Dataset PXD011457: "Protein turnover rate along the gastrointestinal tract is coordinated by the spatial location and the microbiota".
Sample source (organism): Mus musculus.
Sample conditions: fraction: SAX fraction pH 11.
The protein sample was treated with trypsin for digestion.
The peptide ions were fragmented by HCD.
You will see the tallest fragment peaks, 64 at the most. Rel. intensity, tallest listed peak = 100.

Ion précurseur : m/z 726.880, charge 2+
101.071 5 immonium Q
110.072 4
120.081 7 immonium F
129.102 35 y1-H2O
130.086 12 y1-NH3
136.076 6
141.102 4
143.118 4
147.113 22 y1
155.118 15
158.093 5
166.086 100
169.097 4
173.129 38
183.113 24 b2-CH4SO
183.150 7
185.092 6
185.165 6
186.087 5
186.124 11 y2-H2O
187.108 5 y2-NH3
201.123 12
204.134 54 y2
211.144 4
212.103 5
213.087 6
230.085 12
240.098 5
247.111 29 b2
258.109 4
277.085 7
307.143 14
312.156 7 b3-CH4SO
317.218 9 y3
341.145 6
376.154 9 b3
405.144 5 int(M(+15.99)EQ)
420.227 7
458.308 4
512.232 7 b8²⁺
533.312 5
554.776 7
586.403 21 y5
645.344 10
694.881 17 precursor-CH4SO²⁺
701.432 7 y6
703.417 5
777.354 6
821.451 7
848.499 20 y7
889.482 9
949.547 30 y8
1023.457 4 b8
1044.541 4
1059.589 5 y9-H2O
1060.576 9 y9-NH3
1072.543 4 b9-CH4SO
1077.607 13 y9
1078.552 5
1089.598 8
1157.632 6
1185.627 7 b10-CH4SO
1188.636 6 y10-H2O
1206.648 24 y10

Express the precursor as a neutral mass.
It comes to 1451.745 Da, via (m/z − 1.00728) × 2.

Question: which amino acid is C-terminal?
K (lysine).

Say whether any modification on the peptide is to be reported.
Yes: oxidation on M2.

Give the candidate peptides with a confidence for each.
VM(+15.99)EQTFDRLIGK
Confidence in the match: 99%

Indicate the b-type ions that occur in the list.
b2, b3 and b8.

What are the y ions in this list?
y1, y2, y3, y5, y6, y7, y8, y9 and y10.

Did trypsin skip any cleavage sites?
1, C-terminal to R8.

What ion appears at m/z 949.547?
The peak at m/z 949.547 is y8: the last 8 residues (TFDRLIGK), charge 1+.